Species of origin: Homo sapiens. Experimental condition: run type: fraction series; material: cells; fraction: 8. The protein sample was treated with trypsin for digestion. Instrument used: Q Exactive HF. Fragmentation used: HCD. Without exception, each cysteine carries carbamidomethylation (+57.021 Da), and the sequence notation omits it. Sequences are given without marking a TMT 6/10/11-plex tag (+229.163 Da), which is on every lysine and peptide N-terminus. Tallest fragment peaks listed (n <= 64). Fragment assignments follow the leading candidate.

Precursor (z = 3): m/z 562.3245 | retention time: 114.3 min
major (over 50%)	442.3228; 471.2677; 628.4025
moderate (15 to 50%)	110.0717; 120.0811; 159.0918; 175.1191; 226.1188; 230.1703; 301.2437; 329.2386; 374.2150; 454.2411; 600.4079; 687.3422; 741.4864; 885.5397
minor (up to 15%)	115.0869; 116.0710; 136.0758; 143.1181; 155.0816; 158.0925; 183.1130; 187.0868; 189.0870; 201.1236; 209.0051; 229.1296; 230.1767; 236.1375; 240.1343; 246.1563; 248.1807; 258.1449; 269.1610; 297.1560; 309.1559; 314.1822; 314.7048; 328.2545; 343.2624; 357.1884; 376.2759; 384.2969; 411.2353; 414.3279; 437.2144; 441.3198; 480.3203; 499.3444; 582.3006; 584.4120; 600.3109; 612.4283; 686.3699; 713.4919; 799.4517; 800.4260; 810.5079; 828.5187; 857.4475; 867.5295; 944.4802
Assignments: 175.1191 is y1 +R; 246.1563 is y2 +A; 374.2150 is y4 +GA; 471.2677 is y5 +P; 236.1375 is y5^2; 600.3109 is y6 +E; 687.3422 is y7 +S; 800.4260 is y8 +L; 857.4475 is y9 +G; 944.4802 is y10 +S; 329.2386 is b1 +V; 442.3228 is b2 +L; 628.4025 is b3 +W; 741.4864 is b4 +L; 828.5187 is b5 +S; 885.5397 is b6 +G; 158.0925 is y1-NH3; 229.1296 is y2-NH3; 357.1884 is y4-NH3; 454.2411 is y5-NH3; 582.3006 is y6-H2O; 810.5079 is b5-H2O; 867.5295 is b6-H2O; 301.2437 is a1; 414.3279 is a2; 600.4079 is a3; 713.4919 is a4; 155.0816 is int PG; 183.1130 is int LS-H2O; 201.1236 is int LS; 226.1188 is int PGA; 240.1343 is int LSG-H2O; 258.1449 is int LSG; 297.1560 is int PGAA; 159.0918 is immonium W; 230.1703 is intact tag
Peptide matches: {"VLWLSGLSEPGAAR": "99%"}
Precursor error: +0.3 ppm | Share of listed intensity explained: 80% | Cleavages seen: 12 of 13 | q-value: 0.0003 | Protein match: Cytosolic iron-sulfur assembly component 2A (CIAO2A, Q9H5X1) | Organism: Homo sapiens | Measured neutral mass: 1683.952 Da